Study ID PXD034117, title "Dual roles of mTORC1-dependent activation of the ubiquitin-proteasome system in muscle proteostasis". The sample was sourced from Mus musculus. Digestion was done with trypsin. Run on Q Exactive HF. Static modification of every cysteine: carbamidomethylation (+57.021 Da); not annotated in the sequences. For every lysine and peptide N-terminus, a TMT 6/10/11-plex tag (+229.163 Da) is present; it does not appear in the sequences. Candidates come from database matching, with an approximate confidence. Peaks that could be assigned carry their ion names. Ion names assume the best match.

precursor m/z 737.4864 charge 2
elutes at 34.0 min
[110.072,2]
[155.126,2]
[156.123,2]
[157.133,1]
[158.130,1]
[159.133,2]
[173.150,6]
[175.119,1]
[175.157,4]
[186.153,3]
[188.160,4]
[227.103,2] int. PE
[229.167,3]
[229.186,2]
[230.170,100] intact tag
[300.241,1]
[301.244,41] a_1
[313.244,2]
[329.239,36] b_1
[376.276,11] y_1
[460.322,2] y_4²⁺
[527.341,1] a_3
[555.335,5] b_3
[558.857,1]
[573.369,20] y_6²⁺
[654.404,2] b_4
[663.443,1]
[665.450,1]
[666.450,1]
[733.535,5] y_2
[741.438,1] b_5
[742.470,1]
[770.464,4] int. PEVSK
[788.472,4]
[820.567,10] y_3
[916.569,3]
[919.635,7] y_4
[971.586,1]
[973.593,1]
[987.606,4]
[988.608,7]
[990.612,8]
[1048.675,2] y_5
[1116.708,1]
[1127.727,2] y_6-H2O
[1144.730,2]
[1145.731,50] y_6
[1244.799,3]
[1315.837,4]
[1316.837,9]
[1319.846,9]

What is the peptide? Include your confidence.
VPEVSKK
Estimated confidence: 99%

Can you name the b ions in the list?
b1, b3, b4 and b5.

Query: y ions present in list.
y1, y2, y3, y4, y5 and y6.

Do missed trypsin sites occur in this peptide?
After K6; 1 in total.